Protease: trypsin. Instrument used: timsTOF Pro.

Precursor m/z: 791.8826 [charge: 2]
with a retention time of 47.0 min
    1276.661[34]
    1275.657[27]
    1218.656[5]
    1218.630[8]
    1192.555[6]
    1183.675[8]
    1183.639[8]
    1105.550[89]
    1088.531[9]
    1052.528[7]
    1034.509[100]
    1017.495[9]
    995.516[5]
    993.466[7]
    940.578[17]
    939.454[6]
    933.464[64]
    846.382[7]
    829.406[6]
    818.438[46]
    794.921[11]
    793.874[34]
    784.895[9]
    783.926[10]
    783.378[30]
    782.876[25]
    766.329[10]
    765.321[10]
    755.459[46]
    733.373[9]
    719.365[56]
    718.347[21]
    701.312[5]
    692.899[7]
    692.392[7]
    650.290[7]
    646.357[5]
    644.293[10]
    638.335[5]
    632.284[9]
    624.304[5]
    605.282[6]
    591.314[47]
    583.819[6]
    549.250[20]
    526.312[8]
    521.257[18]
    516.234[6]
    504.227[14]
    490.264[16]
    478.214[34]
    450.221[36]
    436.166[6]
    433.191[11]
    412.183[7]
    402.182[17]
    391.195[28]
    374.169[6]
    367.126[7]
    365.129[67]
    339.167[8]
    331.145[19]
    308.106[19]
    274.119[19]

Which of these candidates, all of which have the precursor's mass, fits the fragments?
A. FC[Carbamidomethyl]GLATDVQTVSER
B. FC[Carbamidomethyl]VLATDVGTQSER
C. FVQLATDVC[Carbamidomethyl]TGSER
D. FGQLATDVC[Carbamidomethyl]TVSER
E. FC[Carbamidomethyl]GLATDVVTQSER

A.

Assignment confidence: 0.99
Fragment matches: [(391.195, "y(3)"), (490.264, "y(4)"), (591.314, "y(5)"), (719.365, "y(6)"), (818.438, "y(7)"), (933.464, "y(8)"), (1034.509, "y(9)"), (1105.550, "y(10)"), (1218.630, "y(11)"), (1275.657, "y(12)"), (638.335, "y(12)++"), (718.347, "y(13)++"), (308.106, "b(2)"), (365.129, "b(3)"), (478.214, "b(4)"), (549.250, "b(5)"), (650.290, "b(6)"), (765.321, "b(7)"), (1192.555, "b(11)"), (374.169, "y(3)-NH3"), (1017.495, "y(9)-NH3"), (1088.531, "y(10)-NH3"), (632.284, "b(6)-H2O"), (846.382, "b(8)-H2O"), (450.221, "a(4)"), (521.257, "a(5)"), (782.876, "precursor-H2O++"), (783.378, "precursor-NH3++"), (331.145, "int. C[Carbamidomethyl]GL"), (402.182, "int. C[Carbamidomethyl]GLA"), (1276.661, "y(12) 13C")]